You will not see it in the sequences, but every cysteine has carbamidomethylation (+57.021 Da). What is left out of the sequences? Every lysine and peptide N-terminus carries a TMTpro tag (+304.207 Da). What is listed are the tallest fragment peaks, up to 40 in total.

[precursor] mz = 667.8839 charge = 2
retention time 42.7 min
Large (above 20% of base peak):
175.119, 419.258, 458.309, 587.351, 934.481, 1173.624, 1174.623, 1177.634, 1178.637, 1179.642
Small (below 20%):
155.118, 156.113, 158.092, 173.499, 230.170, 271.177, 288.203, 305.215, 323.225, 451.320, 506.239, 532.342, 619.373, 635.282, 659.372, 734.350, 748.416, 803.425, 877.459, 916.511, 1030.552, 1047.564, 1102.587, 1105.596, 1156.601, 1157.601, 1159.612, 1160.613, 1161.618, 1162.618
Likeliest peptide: NLSEEGLLR 0.99
Modifications: only the fixed ones
Formula: C51[13C]7H100N14[15N]2O19
Calculated mass: 1333.7526 Da
Mass error: +0.5 ppm
Bond coverage: 8 of 8
Protein match: General transcription factor 3C polypeptide 1 (Gtf3c1, Q63505)
Order not fixed by the main ion series: none
Assigned peaks: 158.092 (y1-NH3+) | 175.119 (y1+) | 271.177 (y2-NH3+) | 288.203 (y2+) | 305.215 (tag ion) | 419.258 (b1+) | 458.309 (y4+) | 532.342 (b2+) | 587.351 (y5+) | 619.373 (b3+) | 659.372 (precursor-NH3++) | 748.416 (b4+) | 803.425 (y7+) | 877.459 (b5+) | 916.511 (y8+) | 934.481 (b6+) | 1047.564 (b7+)

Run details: The specimen is from Rattus norvegicus. Conditions of this sample: material: whole brain. Digestion: trypsin. These are HCD spectra acquired on Orbitrap Fusion.